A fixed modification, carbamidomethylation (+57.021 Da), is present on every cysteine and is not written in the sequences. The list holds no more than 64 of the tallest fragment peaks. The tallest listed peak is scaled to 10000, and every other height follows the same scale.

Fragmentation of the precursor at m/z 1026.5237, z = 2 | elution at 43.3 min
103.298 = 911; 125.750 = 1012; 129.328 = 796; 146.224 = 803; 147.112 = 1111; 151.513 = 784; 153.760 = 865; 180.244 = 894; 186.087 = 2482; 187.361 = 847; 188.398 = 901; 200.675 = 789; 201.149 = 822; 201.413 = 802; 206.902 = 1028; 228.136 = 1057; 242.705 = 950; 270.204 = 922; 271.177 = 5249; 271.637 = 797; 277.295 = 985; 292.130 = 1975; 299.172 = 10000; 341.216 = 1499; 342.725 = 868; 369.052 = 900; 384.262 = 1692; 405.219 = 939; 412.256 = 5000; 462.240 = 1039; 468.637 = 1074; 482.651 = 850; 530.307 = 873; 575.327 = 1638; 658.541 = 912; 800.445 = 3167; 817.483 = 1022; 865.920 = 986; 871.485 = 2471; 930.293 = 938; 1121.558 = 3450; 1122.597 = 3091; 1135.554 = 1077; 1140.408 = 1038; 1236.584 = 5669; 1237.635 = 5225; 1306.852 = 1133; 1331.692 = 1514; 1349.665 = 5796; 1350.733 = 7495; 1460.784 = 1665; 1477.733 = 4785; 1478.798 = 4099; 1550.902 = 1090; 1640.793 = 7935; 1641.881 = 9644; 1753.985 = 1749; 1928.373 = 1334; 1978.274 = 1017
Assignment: AGGLIYQLDSYAPRAEAEK
Match confidence: 0.90
Mods: none; Chemical formula: C91H142N24O30; Calculated mass: 2051.0324 Da; Share of listed intensity explained: 42%; Bond coverage: 8 of 18; Organism: Homo sapiens
Marked peaks:
147.112 y1
186.087 b3
228.136 int GGL
271.177 a4
299.172 b4
341.216 int GGLI
384.262 a5
412.256 b5
1121.558 y10
1236.584 y11
1349.665 b13
1477.733 y13
1640.793 y14

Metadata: Taxonomy: Homo sapiens. The sample was digested using trypsin. The experiment used HCD for fragmentation.